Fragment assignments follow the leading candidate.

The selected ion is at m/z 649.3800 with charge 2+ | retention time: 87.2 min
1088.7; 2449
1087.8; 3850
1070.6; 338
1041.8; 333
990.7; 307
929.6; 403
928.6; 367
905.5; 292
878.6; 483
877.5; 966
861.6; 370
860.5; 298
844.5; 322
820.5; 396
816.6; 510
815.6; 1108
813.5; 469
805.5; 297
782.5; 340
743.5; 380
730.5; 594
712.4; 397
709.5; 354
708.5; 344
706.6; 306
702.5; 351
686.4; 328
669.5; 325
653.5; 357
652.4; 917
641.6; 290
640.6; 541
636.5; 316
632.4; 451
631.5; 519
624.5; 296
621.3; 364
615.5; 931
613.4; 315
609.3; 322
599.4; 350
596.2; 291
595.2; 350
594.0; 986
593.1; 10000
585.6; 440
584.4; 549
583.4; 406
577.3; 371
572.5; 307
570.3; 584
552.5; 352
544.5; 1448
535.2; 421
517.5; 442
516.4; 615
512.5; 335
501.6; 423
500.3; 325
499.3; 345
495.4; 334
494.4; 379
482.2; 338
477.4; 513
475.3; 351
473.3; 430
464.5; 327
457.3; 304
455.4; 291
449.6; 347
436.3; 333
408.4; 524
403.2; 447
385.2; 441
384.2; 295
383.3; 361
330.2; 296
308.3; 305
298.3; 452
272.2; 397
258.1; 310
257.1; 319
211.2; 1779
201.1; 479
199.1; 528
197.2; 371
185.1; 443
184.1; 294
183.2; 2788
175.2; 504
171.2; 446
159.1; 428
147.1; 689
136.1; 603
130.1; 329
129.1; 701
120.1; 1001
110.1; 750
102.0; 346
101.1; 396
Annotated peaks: y1 +K = 147.1; y4 +LQQ = 516.4; y5 +V = 615.5; y6 +D = 730.5; y7 +F = 877.5; y8 +L = 990.7; y9 +P = 1087.8; y9^2+ = 544.5; y10^2+ +P = 593.1; b2 +LP = 211.2; b3 +P = 308.3; b7 = 782.5; y1-H2O = 129.1; y9-NH3 = 1070.6; a2 = 183.2; imm(F) = 120.1; y7 isotope = 878.6; y9 isotope = 1088.7
Proposed peptide: LPPLFDVLQQK
Confidence: 0.99
Calculated monoisotopic mass: 1296.7442 Da
Precursor mass error: +1.0 ppm
Bond coverage: 8 of 10
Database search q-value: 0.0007
Protein match: Mediator of RNA polymerase II transcription subunit 6 (MED6, A0A125YUX9)
Residues: 193-203

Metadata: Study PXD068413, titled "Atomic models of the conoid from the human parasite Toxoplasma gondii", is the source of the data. Species of origin: Toxoplasma gondii. Digestion was done with trypsin. The instrument in this experiment was Orbitrap Eclipse. Low-resolution MS/MS; allow 0.5 m/z on fragment masses.